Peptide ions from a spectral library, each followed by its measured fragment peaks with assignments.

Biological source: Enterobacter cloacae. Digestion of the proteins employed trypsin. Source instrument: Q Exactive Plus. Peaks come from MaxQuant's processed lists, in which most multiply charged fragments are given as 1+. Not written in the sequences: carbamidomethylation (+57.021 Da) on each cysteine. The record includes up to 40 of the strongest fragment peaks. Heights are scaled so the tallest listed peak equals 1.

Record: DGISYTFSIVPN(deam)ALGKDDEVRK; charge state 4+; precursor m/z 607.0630
1788.953(0.04) y16
1641.886(0.11) y15
1553.864(0.04)
1441.773(0.16) y13
1425.866(0.04)
1354.824(0.04)
1342.704(1.00) y12
1324.688(0.07) y12-H2O
1245.649(0.10) y11
1241.737(0.08)
1214.607(0.11)
1130.621(0.18) y10
1059.584(0.11) y9
946.498(0.18) y8
941.467(0.04)
889.479(0.03) y7
853.373(0.06) b8-H2O
841.527(0.14)
835.365(0.04)
786.405(0.04)
761.381(0.08) y6
715.342(0.13)
671.362(0.18)
646.354(0.05) y5
568.274(0.10)
531.328(0.04) y4
447.911(0.04)
402.283(0.04) y3
338.183(0.04)
334.141(0.03)
284.124(0.06) int PN(deam)A
283.141(0.03)
223.108(0.06)
221.129(0.03)
215.139(0.03)
213.088(0.03) int PN(deam)
201.124(0.06) int IS
199.181(0.03)
197.129(0.04) int VP
173.129(0.04) int IS-CO
Confidence: 98%